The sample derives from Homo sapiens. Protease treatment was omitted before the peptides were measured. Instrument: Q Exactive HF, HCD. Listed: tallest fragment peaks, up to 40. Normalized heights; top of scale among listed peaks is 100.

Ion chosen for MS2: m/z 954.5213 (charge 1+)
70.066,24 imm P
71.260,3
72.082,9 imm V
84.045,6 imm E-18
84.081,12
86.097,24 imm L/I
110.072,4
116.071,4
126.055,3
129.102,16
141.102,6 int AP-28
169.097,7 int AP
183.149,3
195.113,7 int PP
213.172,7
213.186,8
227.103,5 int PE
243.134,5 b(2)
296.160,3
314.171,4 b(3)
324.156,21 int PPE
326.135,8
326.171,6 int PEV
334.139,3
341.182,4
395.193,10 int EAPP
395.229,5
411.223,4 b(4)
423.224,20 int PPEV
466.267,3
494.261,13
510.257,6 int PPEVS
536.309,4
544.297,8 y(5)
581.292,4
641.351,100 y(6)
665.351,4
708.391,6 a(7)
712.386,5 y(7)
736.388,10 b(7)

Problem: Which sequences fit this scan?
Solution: LEAPPEVSL (very strong, 99%)

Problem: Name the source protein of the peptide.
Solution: MAP7 domain-containing protein 3 (MAP7D3, Q8IWC1), residues 390 to 398.